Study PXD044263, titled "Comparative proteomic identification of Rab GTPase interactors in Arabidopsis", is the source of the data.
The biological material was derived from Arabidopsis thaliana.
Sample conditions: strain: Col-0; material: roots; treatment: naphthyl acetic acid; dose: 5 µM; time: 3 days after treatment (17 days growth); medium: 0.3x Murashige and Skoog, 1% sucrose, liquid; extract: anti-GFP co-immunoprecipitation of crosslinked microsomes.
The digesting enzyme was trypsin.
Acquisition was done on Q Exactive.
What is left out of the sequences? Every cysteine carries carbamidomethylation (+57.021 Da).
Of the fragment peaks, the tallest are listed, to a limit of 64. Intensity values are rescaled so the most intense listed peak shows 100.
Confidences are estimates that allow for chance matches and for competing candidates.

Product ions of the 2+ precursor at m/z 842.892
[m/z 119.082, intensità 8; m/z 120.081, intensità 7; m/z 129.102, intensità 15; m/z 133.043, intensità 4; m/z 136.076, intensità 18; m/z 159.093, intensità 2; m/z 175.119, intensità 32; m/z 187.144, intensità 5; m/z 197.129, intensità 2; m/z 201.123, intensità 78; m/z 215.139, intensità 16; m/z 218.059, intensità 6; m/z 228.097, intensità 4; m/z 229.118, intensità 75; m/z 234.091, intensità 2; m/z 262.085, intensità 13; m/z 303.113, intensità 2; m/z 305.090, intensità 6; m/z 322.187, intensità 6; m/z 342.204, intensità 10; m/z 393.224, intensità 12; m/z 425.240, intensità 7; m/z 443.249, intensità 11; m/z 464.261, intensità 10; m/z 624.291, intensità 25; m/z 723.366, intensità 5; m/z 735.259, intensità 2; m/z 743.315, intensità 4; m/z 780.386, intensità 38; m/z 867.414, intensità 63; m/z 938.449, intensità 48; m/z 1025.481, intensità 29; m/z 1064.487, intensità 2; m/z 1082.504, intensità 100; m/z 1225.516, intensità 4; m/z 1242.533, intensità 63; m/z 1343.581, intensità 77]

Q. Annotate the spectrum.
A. y(1) +R = 175.12, y(2) +F = 322.19, y(3) +A = 393.22, y(4) +A = 464.26, y(5) +C = 624.29, y(6) +V = 723.37, y(7) +G = 780.39, y(8) +S = 867.41, y(9) +A = 938.45, y(10) +S = 1025.48, y(11) +G = 1082.50, y(12) +C = 1242.53, y(13) +T = 1343.58, b(2) +DL = 229.12, b(3) +I = 342.20, b(4) +T = 443.25, y(11)-H2O = 1064.49, y(12)-NH3 = 1225.52, b(4)-H2O = 425.24, a(2) = 201.12, internal IT-CO = 187.14, internal IT-H2O = 197.13, internal IT = 215.14, internal CG = 218.06, internal TC-CO = 234.09, internal TC = 262.09, internal CAA = 303.11, internal CGS = 305.09, Imm-F = 120.08, Imm-C(cam) = 133.04

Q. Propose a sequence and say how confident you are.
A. DLITCGSASGVCAAFR (very high)

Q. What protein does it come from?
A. Chloride channel protein CLC-a (CLC-A, P92941), residues 243 to 258 (not unique: other genes encoding it, 3).

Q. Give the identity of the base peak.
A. The peak at m/z 1082.504 is the ion y(11), which here means the last 11 residues (GSASGVCAAFR), charge 1+.